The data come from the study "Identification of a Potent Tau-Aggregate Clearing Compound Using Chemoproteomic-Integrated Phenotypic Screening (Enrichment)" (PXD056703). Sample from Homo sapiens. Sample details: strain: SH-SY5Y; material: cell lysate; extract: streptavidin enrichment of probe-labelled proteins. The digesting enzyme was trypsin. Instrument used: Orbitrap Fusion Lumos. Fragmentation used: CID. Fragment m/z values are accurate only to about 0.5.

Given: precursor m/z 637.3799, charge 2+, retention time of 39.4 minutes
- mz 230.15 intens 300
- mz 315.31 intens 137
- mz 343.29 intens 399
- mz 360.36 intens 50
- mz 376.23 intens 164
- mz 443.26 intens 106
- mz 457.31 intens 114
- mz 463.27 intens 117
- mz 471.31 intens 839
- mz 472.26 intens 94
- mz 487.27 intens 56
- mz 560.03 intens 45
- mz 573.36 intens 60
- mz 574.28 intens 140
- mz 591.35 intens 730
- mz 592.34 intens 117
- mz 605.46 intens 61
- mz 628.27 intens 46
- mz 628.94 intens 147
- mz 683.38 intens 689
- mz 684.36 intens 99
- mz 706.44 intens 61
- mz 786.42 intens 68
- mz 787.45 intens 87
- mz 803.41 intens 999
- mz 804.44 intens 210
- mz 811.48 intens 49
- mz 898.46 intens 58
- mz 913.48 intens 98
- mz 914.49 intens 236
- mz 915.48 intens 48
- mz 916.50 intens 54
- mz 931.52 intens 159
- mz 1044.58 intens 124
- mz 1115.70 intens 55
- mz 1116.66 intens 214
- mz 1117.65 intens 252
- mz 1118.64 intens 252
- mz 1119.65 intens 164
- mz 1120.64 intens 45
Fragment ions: 315.31 = a1, 343.29 = b1, 376.23 = y1, 443.26 = a2, 457.31 = y6-H2O^2, 463.27 = y2, 471.31 = b2, 472.26 = b2 13C, 573.36 = y3-H2O, 574.28 = y3-NH3, 591.35 = y3, 592.34 = y3 13C, 628.27 = prec-H2O^2, 683.38 = b4, 684.36 = b4 13C, 706.44 = y4, 786.42 = y5-NH3, 803.41 = y5, 804.44 = y5 13C, 811.48 = b5, 898.46 = b6, 913.48 = y6-H2O, 914.49 = y6-NH3, 915.48 = y6-NH3 13C, 931.52 = y6
Proposed peptides:
* (+229.16)-LQPDQSK(+229.16), probability 99%
Modifications: a TMT 6/10/11-plex tag on the N-terminus and a TMT 6/10/11-plex tag on K7 | Theoretical neutral mass: 1272.7443 Da | Precursor error: +0.7 ppm | Bond coverage: 6 of 6 | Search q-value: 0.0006 | Order taken from the database: none